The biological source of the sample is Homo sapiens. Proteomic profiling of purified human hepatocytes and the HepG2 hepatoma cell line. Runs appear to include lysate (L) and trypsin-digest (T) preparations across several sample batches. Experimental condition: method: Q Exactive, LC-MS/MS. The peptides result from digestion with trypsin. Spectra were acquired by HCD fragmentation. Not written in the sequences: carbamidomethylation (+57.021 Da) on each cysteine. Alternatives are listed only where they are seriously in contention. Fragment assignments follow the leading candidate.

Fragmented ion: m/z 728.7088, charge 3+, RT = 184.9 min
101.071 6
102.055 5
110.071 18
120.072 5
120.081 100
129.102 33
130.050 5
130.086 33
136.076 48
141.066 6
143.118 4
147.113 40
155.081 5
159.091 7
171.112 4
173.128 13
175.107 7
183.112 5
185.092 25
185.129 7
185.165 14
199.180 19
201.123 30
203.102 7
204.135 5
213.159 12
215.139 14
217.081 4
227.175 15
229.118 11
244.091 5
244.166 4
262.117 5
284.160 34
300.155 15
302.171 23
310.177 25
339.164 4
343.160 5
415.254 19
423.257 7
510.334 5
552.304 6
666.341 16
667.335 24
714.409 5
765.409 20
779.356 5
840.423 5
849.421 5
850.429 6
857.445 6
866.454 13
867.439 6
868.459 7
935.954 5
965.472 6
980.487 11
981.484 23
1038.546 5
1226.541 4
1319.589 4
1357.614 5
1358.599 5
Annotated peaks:
147.113  y1 +K
310.177  y2 +Y
423.257  y3 +I
552.304  y4 +E
666.341  y5 +N
765.409  y6 +V
866.454  y7 +T
981.484  y8 +N(+0.98)
1357.614  y11 +NDF
203.102  b2 +TT
302.171  b3 +V
415.254  b4 +L
714.409  b7 +LAD
129.102  y1-H2O
130.086  y1-NH3
849.421  y7-NH3
1226.541  y10-NH3
185.092  b2-H2O
284.160  b3-H2O
510.334  b5-H2O
1038.546  b10-H2O
175.107  a2
173.128  int TV-CO
183.112  int TV-H2O
185.129  int LA
185.165  int VL-CO
199.180  int LL-CO
201.123  int TV
213.159  int VL
217.081  int N(+0.98)T
227.175  int LL
229.118  int DI
244.091  int NE
300.155  int LAD
343.160  int DIN
102.055  immonium E
120.081  immonium F
136.076  immonium Y
Rank 1: TTVLLADINDFN(+0.98)TVNEIYK 90% / TTVLLADIN(+0.98)DFNTVNEIYK 5%
Same sequence; the site is what is uncertain.
Formula: C98H154N22O34
Theoretical neutral mass: 2183.0998 Da
Matched intensity: 79%
Bonds covered: 13 of 18
Protein's organism: Homo sapiens